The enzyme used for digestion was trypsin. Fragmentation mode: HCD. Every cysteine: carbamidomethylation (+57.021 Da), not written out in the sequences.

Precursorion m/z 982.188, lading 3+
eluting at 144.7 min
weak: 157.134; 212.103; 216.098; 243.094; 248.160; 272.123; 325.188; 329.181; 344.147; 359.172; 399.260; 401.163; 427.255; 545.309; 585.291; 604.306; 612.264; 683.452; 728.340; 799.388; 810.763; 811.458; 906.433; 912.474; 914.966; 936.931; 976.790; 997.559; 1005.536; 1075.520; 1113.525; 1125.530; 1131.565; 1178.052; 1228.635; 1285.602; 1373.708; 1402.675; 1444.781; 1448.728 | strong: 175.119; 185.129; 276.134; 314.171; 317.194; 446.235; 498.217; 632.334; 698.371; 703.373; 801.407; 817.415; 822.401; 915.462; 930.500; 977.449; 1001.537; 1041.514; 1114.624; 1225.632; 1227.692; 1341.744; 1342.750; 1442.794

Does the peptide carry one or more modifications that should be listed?
No modification to report.

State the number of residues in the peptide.
Its length is 28 residues.

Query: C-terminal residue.
Residue: arginine (R).

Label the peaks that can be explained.
y10 1001.537 | y8 817.415 | y9 930.500 | y11 1114.624 | y7 703.373 | b2 185.129 | y6 632.334 | y13 iso1 1342.750 | y1 175.119 | y4 446.235 | y13 1341.744 | y3 317.194 | y14 1442.794 | FQ internal 276.134 | TN internal 216.098 | y5 545.309 | a2 157.134 | EAA internal 272.123 | IDD internal 344.147 | TNL internal 329.181

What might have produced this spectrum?
IADITSVIDDIAFQTNLLALNASVEAAR
Confidence in the match: 90%

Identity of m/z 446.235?
The signal at m/z 446.235 corresponds to y4, namely the last 4 residues (EAAR), charge 1+.

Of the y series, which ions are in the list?
y1, y3, y4, y5, y6, y7, y8, y9, y10, y11, y13 and y14.